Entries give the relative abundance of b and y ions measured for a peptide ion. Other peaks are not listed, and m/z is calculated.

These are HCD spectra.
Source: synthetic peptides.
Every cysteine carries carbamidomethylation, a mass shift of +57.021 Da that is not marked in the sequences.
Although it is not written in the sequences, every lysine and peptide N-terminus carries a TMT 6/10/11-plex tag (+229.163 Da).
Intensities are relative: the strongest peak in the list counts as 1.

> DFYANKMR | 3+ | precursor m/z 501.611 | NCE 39
<pre>
x = 175.119; intensity = 1.000; assignment = y1
x = 306.159; intensity = 0.057; assignment = y2
x = 345.197; intensity = 0.557; assignment = b1
x = 424.752; intensity = 0.086; assignment = y5 2+
x = 492.266; intensity = 0.614; assignment = b2
x = 506.284; intensity = 0.086; assignment = y6 2+
x = 579.818; intensity = 0.786; assignment = y7 2+
x = 599.337; intensity = 0.600; assignment = b6 2+
x = 655.329; intensity = 0.457; assignment = b3
x = 664.857; intensity = 0.400; assignment = b7 2+
x = 840.409; intensity = 0.143; assignment = b5
</pre>

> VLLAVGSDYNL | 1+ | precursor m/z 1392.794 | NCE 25
<pre>
x = 329.239; intensity = 0.160; assignment = b1
x = 442.323; intensity = 0.270; assignment = b2
x = 555.407; intensity = 0.520; assignment = b3
x = 626.444; intensity = 0.800; assignment = b4
x = 725.512; intensity = 1.000; assignment = b5
x = 767.357; intensity = 0.070; assignment = y7
x = 782.534; intensity = 0.280; assignment = b6
x = 838.394; intensity = 0.070; assignment = y8
x = 869.566; intensity = 0.220; assignment = b7
x = 951.478; intensity = 0.050; assignment = y9
x = 984.593; intensity = 0.670; assignment = b8
x = 1147.656; intensity = 0.300; assignment = b9
x = 1261.699; intensity = 0.350; assignment = b10
</pre>

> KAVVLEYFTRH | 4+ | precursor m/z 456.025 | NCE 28
<pre>
x = 156.077; intensity = 0.157; assignment = y1
x = 207.116; intensity = 0.012; assignment = y3 2+
x = 280.651; intensity = 0.096; assignment = y4 2+
x = 312.178; intensity = 0.024; assignment = y2
x = 329.736; intensity = 0.024; assignment = b2 2+
x = 362.182; intensity = 0.133; assignment = y5 2+
x = 379.270; intensity = 0.253; assignment = b3 2+
x = 413.226; intensity = 0.277; assignment = y3
x = 426.704; intensity = 0.024; assignment = y6 2+
x = 428.805; intensity = 0.832; assignment = b4 2+
x = 485.347; intensity = 0.650; assignment = b5 2+
x = 549.868; intensity = 1.000; assignment = b6 2+
x = 556.008; intensity = 0.120; assignment = b10 3+
x = 560.294; intensity = 0.374; assignment = y4
x = 631.400; intensity = 0.193; assignment = b7 2+
x = 723.357; intensity = 0.193; assignment = y5
x = 852.400; intensity = 0.060; assignment = y6
</pre>

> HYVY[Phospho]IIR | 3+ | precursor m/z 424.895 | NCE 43
<pre>
x = 175.119; intensity = 0.390; assignment = y1
x = 184.118; intensity = 0.110; assignment = b1 2+
x = 265.650; intensity = 0.030; assignment = b2 2+
x = 288.203; intensity = 0.150; assignment = y2
x = 367.229; intensity = 1.000; assignment = b1
x = 401.287; intensity = 0.120; assignment = y3
x = 436.699; intensity = 0.020; assignment = b4 2+
x = 530.292; intensity = 0.230; assignment = b2
x = 629.361; intensity = 0.050; assignment = b3
x = 644.317; intensity = 0.290; assignment = y4
x = 743.385; intensity = 0.110; assignment = y5
x = 906.448; intensity = 0.020; assignment = y6
</pre>

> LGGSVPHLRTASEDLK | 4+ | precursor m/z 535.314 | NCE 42
<pre>
x = 245.184; intensity = 0.020; assignment = y2 2+
x = 343.254; intensity = 0.130; assignment = b1
x = 376.276; intensity = 0.770; assignment = y1
x = 400.276; intensity = 0.080; assignment = b2
x = 439.258; intensity = 0.030; assignment = b7 2+
x = 440.265; intensity = 0.010; assignment = b11 3+
x = 457.297; intensity = 0.320; assignment = b3
x = 466.935; intensity = 0.060; assignment = y10 3+
x = 489.360; intensity = 0.370; assignment = y2
x = 499.286; intensity = 0.020; assignment = y11 3+
x = 544.329; intensity = 1.000; assignment = b4
x = 573.851; intensity = 0.020; assignment = b9 2+
x = 574.827; intensity = 0.060; assignment = y8 2+
x = 588.326; intensity = 0.020; assignment = b15 3+
x = 604.387; intensity = 0.150; assignment = y3
x = 624.375; intensity = 0.020; assignment = b10 2+
x = 631.369; intensity = 0.240; assignment = y9 2+
x = 643.398; intensity = 0.270; assignment = b5
x = 659.893; intensity = 0.020; assignment = b11 2+
x = 699.899; intensity = 0.220; assignment = y10 2+
x = 703.409; intensity = 0.020; assignment = b12 2+
x = 733.429; intensity = 0.040; assignment = y4
x = 748.425; intensity = 0.260; assignment = y11 2+
x = 767.931; intensity = 0.020; assignment = b13 2+
x = 820.461; intensity = 0.040; assignment = y5
x = 825.444; intensity = 0.080; assignment = b14 2+
x = 891.498; intensity = 0.020; assignment = y6
x = 992.546; intensity = 0.030; assignment = y7
</pre>

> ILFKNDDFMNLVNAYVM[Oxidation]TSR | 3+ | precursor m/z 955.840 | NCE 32
<pre>
x = 175.119; intensity = 0.060; assignment = y1
x = 262.151; intensity = 0.040; assignment = y2
x = 343.254; intensity = 0.190; assignment = b1
x = 363.199; intensity = 0.040; assignment = y3
x = 456.338; intensity = 0.110; assignment = b2
x = 480.836; intensity = 0.100; assignment = b4 2+
x = 537.857; intensity = 0.060; assignment = b5 2+
x = 595.371; intensity = 0.560; assignment = b6 2+
x = 603.407; intensity = 0.040; assignment = b3
x = 609.302; intensity = 0.040; assignment = y5
x = 652.884; intensity = 1.000; assignment = b7 2+
x = 726.419; intensity = 0.250; assignment = b8 2+
x = 772.366; intensity = 0.040; assignment = y6
x = 791.939; intensity = 0.250; assignment = b9 2+
x = 843.403; intensity = 0.040; assignment = y7
x = 848.960; intensity = 0.550; assignment = b10 2+
x = 905.502; intensity = 0.390; assignment = b11 2+
x = 955.036; intensity = 0.250; assignment = b12 2+
x = 1012.058; intensity = 0.120; assignment = b13 2+
x = 1047.577; intensity = 0.100; assignment = b14 2+
x = 1056.514; intensity = 0.080; assignment = y9
x = 1262.132; intensity = 0.040; assignment = y19 2+
x = 1561.750; intensity = 0.030; assignment = y13
</pre>

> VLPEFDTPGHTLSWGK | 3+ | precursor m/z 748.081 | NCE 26
<pre>
x = 329.239; intensity = 0.170; assignment = b1
x = 376.276; intensity = 0.170; assignment = y1
x = 433.297; intensity = 0.620; assignment = y2
x = 442.323; intensity = 0.320; assignment = b2
x = 529.303; intensity = 0.250; assignment = y7 2+
x = 557.814; intensity = 0.040; assignment = y8 2+
x = 606.340; intensity = 0.910; assignment = y9 2+
x = 619.377; intensity = 0.570; assignment = y3
x = 656.864; intensity = 1.000; assignment = y10 2+
x = 661.851; intensity = 0.650; assignment = b10 2+
x = 668.418; intensity = 0.150; assignment = b4
x = 706.409; intensity = 0.970; assignment = y4
x = 712.375; intensity = 0.830; assignment = b11 2+
x = 714.378; intensity = 0.020; assignment = y11 2+
x = 768.917; intensity = 0.420; assignment = b12 2+
x = 787.912; intensity = 0.080; assignment = y12 2+
x = 812.433; intensity = 0.430; assignment = b13 2+
x = 815.486; intensity = 0.060; assignment = b5
x = 819.493; intensity = 0.650; assignment = y5
x = 900.960; intensity = 0.200; assignment = y14 2+
x = 905.472; intensity = 0.070; assignment = b14 2+
x = 920.540; intensity = 0.620; assignment = y6
x = 930.513; intensity = 0.780; assignment = b6
x = 933.983; intensity = 0.040; assignment = b15 2+
x = 957.502; intensity = 0.090; assignment = y15 2+
x = 1031.561; intensity = 0.550; assignment = b7
x = 1057.599; intensity = 0.050; assignment = y7
x = 1114.621; intensity = 0.060; assignment = y8
x = 1185.635; intensity = 0.180; assignment = b9
x = 1211.673; intensity = 0.110; assignment = y9
</pre>

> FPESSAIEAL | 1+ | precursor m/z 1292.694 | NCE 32
<pre>
x = 377.239; intensity = 1.000; assignment = b1
x = 474.291; intensity = 0.050; assignment = b2
x = 603.334; intensity = 0.340; assignment = y6
x = 690.366; intensity = 0.240; assignment = y7
x = 777.398; intensity = 0.380; assignment = b5
x = 848.435; intensity = 0.730; assignment = b6
x = 916.462; intensity = 0.180; assignment = y9
x = 961.519; intensity = 0.500; assignment = b7
x = 1090.562; intensity = 0.560; assignment = b8
x = 1161.599; intensity = 0.260; assignment = b9
</pre>

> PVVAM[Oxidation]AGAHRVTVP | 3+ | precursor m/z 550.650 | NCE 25
<pre>
x = 116.071; intensity = 0.552; assignment = y1
x = 215.139; intensity = 0.069; assignment = y2
x = 354.711; intensity = 0.034; assignment = y6 2+
x = 525.360; intensity = 0.069; assignment = b3
x = 540.297; intensity = 0.069; assignment = b9 2+
x = 596.397; intensity = 0.103; assignment = b4
x = 618.348; intensity = 0.069; assignment = b10 2+
x = 667.882; intensity = 0.034; assignment = b11 2+
x = 708.415; intensity = 0.069; assignment = y6
x = 718.406; intensity = 0.379; assignment = b12 2+
x = 743.432; intensity = 0.034; assignment = b5
x = 767.940; intensity = 1.000; assignment = b13 2+
x = 836.474; intensity = 0.069; assignment = y8
x = 907.511; intensity = 0.034; assignment = y9
</pre>

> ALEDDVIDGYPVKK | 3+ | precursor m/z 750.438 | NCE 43
<pre>
x = 301.207; intensity = 0.370; assignment = b1
x = 367.270; intensity = 0.040; assignment = y2 2+
x = 376.276; intensity = 0.280; assignment = y1
x = 414.291; intensity = 0.210; assignment = b2
x = 416.805; intensity = 0.030; assignment = y3 2+
x = 465.331; intensity = 0.300; assignment = y4 2+
x = 543.334; intensity = 0.170; assignment = b3
x = 575.373; intensity = 0.100; assignment = y6 2+
x = 632.887; intensity = 0.030; assignment = y7 2+
x = 658.361; intensity = 0.250; assignment = b4
x = 733.534; intensity = 0.120; assignment = y2
x = 773.388; intensity = 1.000; assignment = b5
x = 832.602; intensity = 0.050; assignment = y3
x = 872.456; intensity = 0.300; assignment = b6
x = 929.655; intensity = 0.210; assignment = y4
x = 985.540; intensity = 0.040; assignment = b7
x = 1100.567; intensity = 0.120; assignment = b8
x = 1149.740; intensity = 0.040; assignment = y6
x = 1157.589; intensity = 0.080; assignment = b9
</pre>

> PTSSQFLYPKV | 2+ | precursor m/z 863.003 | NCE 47
<pre>
x = 327.223; intensity = 0.030; assignment = b1
x = 428.271; intensity = 0.310; assignment = b2
x = 475.344; intensity = 0.180; assignment = y2
x = 515.303; intensity = 0.310; assignment = b3
x = 572.397; intensity = 0.870; assignment = y3
x = 602.335; intensity = 0.380; assignment = b4
x = 730.393; intensity = 1.000; assignment = b5
x = 735.460; intensity = 0.180; assignment = y4
x = 877.462; intensity = 0.640; assignment = b6
x = 990.546; intensity = 0.190; assignment = b7
x = 1153.609; intensity = 0.050; assignment = b8
</pre>

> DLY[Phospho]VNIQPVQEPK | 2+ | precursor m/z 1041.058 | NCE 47
<pre>
x = 345.197; intensity = 1.000; assignment = b1
x = 376.276; intensity = 0.180; assignment = y1
x = 458.281; intensity = 0.490; assignment = b2
x = 473.328; intensity = 0.620; assignment = y2
x = 584.350; intensity = 0.060; assignment = y8 2+
x = 602.371; intensity = 0.030; assignment = y3
x = 701.311; intensity = 0.370; assignment = b3
x = 730.430; intensity = 0.030; assignment = y4
x = 800.379; intensity = 0.090; assignment = b4
x = 914.422; intensity = 0.230; assignment = b5
x = 926.551; intensity = 0.020; assignment = y6
x = 1027.506; intensity = 0.030; assignment = b6
x = 1155.565; intensity = 0.010; assignment = b7
</pre>

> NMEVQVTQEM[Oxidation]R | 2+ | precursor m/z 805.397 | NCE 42
<pre>
x = 175.119; intensity = 0.460; assignment = y1
x = 322.154; intensity = 0.050; assignment = y2
x = 344.213; intensity = 0.680; assignment = b1
x = 475.254; intensity = 0.320; assignment = b2
x = 568.274; intensity = 0.010; assignment = y9 2+
x = 604.296; intensity = 1.000; assignment = b3
x = 703.365; intensity = 0.490; assignment = b4
x = 831.423; intensity = 0.570; assignment = b5
x = 930.492; intensity = 0.150; assignment = b6
x = 1031.539; intensity = 0.060; assignment = b7
x = 1159.598; intensity = 0.030; assignment = b8
x = 1288.641; intensity = 0.020; assignment = b9
</pre>